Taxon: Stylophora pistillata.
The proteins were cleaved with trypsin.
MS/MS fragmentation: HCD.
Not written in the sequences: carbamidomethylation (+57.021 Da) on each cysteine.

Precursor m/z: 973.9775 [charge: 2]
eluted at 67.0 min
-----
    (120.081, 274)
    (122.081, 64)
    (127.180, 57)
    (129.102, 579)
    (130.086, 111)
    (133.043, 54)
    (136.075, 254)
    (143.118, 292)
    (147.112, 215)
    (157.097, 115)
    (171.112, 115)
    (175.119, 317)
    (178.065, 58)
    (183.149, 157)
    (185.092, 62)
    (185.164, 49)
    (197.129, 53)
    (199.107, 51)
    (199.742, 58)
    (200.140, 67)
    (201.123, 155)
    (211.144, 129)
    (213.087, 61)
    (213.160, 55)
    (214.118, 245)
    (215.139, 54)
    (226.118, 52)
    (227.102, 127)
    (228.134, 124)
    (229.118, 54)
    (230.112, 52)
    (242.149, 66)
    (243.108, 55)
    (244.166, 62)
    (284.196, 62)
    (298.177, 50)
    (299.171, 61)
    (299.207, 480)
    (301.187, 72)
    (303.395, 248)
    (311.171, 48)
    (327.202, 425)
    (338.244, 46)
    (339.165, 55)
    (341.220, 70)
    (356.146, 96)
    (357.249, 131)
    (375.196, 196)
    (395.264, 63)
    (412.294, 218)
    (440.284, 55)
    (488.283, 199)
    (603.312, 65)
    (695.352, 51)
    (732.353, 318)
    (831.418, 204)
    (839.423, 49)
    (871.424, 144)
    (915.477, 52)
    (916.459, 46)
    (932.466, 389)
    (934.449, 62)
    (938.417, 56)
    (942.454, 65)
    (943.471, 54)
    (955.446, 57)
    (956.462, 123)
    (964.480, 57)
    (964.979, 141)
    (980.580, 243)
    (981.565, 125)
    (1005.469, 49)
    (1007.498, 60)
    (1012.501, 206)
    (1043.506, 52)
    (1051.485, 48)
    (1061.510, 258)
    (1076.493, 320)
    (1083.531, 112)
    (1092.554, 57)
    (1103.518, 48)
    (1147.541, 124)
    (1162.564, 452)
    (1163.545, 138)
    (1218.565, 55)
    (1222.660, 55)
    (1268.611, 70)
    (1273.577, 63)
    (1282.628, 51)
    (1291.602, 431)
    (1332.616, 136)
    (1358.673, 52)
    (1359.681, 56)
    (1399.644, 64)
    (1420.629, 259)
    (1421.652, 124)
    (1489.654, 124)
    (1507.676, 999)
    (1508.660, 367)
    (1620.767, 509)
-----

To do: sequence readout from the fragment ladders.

The precursor has m/z 973.9775 and charge 2+, which gives a neutral mass of 1945.940 Da.

y ions: C-terminus first, starting mass water plus a proton (19.018):
y1 175.119: +156.101 = R
y3 375.196: +200.077 = a gap (could be A + E, in either order)
y4 488.283: +113.087 = L/I
y5 603.312: +115.029 = D
y6 732.353: +129.041 = E
y7 831.418: +99.065 = V
y8 932.466: +101.048 = T
y9 1061.510: +129.044 = E
y10 1162.564: +101.054 = T
y11 1291.602: +129.038 = E
y12 1420.629: +129.027 = E
y13 1507.676: +87.047 = S
y14 1620.767: +113.091 = L/I
Beyond the last y ion, up to the whole peptide (MH+): 326.18 = unidentified residues

b series read N-terminus first; origin at a proton (1.007):
b? 157.097: +156.090 = a gap (could be R, or G + V, in either order)
b? 214.118: +57.021 = G
b? 327.202: +113.084 = L/I
b? 440.284: +113.082 = L/I

What the steps support is [gap 156.090]GLLSEETETVEDL[gap 200.077]R; they leave the rest open. Leu and Ile weigh the same, so both are written L.

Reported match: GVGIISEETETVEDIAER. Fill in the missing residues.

GV weighs 156.090, for the gap of 156.090.
AE weighs 200.080, for the gap of 200.077.
Peptide mass: 1945.948 Da (calculated).

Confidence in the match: 99%
Fragment annotation: 1507.676: y13, 129.102: a2, 1620.767: y14, 299.207: a4, 1162.564: y10, 1291.602: y11, 327.202: b4, 932.466: y8, 732.353: y6, 175.119: y1, 143.118: internal GI-CO, 1420.629: y12, 1061.510: y9, 214.118: b3, 412.294: a5, 831.418: y7, 488.283: y4, 375.196: y3, 201.123: internal IS, 964.979: parent-H2O^2, 1489.654: y13-H2O, 157.097: b2, 171.112: internal GI, 603.312: y5, 1273.577: y11-H2O, 284.196: internal GII, 440.284: b5, 229.118: internal VE, 1043.506: y9-H2O